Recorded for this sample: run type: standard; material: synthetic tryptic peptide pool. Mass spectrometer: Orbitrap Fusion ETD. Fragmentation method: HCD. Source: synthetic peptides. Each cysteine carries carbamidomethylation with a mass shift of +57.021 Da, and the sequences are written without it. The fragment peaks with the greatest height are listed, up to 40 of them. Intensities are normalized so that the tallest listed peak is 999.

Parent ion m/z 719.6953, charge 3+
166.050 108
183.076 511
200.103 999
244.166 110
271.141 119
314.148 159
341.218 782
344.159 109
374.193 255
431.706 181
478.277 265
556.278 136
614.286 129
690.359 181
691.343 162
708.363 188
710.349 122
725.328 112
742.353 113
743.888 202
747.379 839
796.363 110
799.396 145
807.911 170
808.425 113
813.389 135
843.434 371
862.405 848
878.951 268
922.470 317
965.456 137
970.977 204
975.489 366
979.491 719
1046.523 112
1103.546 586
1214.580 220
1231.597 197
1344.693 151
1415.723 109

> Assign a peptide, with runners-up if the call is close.
AQNSAAQAAIQGALN(+0.98)GPDHPPK, confident

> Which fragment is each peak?
244.166 y2; 341.218 y3; 478.277 y4; 690.359 y6; 747.379 y7; 374.193 y7++; 862.405 y8; 431.706 y8++; 975.489 y9; 1046.523 y10; 1103.546 y11; 1231.597 y12; 1344.693 y13; 1415.723 y14; 708.363 y14++; 743.888 y15++; 807.911 y16++; 843.434 y17++; 878.951 y18++; 922.470 y19++; 979.491 y20++; 200.103 b2; 314.148 b3; 742.353 b8; 813.389 b9; 1214.580 y12-NH3; 799.396 y16-NH3++; 970.977 y20-NH3++; 183.076 b2-NH3; 725.328 b8-NH3; 796.363 b9-NH3; 271.141 int. AAQ; 344.159 int. NSAA; 808.425 y16++ iso1